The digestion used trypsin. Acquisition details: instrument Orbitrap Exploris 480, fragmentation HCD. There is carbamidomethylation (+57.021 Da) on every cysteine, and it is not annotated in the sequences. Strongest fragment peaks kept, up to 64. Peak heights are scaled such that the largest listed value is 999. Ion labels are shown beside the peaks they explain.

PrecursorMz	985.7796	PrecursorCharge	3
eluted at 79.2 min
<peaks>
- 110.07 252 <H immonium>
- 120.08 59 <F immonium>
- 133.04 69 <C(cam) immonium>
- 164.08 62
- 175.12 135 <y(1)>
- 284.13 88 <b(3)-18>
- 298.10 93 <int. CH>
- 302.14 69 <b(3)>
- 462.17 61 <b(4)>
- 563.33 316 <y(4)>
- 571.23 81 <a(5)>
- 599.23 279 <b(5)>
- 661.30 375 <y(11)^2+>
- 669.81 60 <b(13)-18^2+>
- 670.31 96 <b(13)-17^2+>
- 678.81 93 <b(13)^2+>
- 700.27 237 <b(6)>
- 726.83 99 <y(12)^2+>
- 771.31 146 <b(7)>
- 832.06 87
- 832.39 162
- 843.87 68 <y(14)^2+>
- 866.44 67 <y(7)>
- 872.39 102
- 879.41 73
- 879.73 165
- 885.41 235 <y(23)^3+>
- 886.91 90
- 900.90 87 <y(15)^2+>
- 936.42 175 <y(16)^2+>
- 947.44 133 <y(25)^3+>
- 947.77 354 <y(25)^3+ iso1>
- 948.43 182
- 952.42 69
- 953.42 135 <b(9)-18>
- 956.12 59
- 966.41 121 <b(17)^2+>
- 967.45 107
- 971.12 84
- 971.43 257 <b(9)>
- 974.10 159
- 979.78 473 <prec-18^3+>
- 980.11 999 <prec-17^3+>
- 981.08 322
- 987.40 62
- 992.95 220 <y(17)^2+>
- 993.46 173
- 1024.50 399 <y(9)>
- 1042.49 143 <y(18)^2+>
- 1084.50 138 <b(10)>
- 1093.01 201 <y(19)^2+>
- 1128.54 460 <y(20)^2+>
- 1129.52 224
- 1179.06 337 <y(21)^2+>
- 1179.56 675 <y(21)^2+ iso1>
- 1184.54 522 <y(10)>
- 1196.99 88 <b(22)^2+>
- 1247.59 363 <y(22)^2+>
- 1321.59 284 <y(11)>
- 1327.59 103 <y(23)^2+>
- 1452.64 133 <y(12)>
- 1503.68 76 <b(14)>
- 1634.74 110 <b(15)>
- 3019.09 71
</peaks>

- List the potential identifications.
  N[+0.9840]SVCHTATVIANSFMHCGTTSDQFLR
Assignment confidence: 98%